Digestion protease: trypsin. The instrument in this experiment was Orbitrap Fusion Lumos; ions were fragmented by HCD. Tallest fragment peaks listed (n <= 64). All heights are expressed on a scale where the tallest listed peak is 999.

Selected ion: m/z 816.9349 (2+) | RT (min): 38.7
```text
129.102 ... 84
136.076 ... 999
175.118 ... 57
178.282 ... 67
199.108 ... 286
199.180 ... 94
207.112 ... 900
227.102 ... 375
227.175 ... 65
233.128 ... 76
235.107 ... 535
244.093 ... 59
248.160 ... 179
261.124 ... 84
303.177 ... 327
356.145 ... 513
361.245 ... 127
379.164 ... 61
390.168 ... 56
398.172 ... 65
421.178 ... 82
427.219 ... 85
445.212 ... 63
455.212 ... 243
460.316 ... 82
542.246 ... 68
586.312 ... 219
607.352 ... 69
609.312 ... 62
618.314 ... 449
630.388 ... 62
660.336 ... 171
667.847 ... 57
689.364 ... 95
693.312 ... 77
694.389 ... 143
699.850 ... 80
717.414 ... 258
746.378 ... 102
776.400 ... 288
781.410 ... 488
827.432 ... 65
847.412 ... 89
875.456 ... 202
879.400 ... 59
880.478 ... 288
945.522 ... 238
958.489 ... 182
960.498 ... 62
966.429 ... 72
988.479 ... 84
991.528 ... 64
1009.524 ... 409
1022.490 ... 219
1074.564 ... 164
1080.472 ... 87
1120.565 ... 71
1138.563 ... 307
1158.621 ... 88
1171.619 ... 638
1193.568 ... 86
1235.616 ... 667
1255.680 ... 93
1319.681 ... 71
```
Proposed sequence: ILSPSIM[+15.9949]VSASIDQR, 99%
Modified residues: oxidation on M7 | Formula: C69H121N19O24S | Theoretical neutral mass: 1631.8553 Da | Backbone bonds with an ion: 9 of 14 | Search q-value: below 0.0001 | Residues the ladder does not order: P4-I6, S11-D13
Fragment assignments:
```text
129.102 ... 84 (unknown)
136.076 ... 999 (unknown)
175.118 ... 57 (y1)
178.282 ... 67 (unknown)
199.108 ... 286 (unknown)
199.180 ... 94 (a2)
207.112 ... 900 (unknown)
227.102 ... 375 (unknown)
227.175 ... 65 (b2)
233.128 ... 76 (unknown)
235.107 ... 535 (unknown)
244.093 ... 59 (unknown)
248.160 ... 179 (unknown)
261.124 ... 84 (unknown)
303.177 ... 327 (y2)
356.145 ... 513 (unknown)
361.245 ... 127 (unknown)
379.164 ... 61 (unknown)
390.168 ... 56 (unknown)
398.172 ... 65 (unknown)
421.178 ... 82 (unknown)
427.219 ... 85 (unknown)
445.212 ... 63 (unknown)
455.212 ... 243 (unknown)
460.316 ... 82 (unknown)
542.246 ... 68 (unknown)
586.312 ... 219 (unknown)
607.352 ... 69 (unknown)
609.312 ... 62 (unknown)
618.314 ... 449 (y5)
630.388 ... 62 (unknown)
660.336 ... 171 (y12 2+)
667.847 ... 57 (unknown)
689.364 ... 95 (y6)
693.312 ... 77 (unknown)
694.389 ... 143 (unknown)
699.850 ... 80 (unknown)
717.414 ... 258 (unknown)
746.378 ... 102 (unknown)
776.400 ... 288 (y7)
781.410 ... 488 (unknown)
827.432 ... 65 (unknown)
847.412 ... 89 (unknown)
875.456 ... 202 (y8)
879.400 ... 59 (unknown)
880.478 ... 288 (unknown)
945.522 ... 238 (unknown)
958.489 ... 182 (y9-CH4SO)
960.498 ... 62 (unknown)
966.429 ... 72 (unknown)
988.479 ... 84 (unknown)
991.528 ... 64 (unknown)
1009.524 ... 409 (unknown)
1022.490 ... 219 (y9)
1074.564 ... 164 (unknown)
1080.472 ... 87 (unknown)
1120.565 ... 71 (unknown)
1138.563 ... 307 (unknown)
1158.621 ... 88 (unknown)
1171.619 ... 638 (unknown)
1193.568 ... 86 (unknown)
1235.616 ... 667 (unknown)
1255.680 ... 93 (unknown)
1319.681 ... 71 (y12)
```
Another precursor seems to contribute: SFYPEEVSSM[+15.9949]VLTK, charge 2, m/z 816.90; its peaks: 235.107 b2, 248.160 y2, 361.245 y3, 398.172 b3, 460.316 y4, 607.352 y5, 781.410 y7, 880.478 y8, 1009.524 y9, 1138.563 y10, 1235.616 y11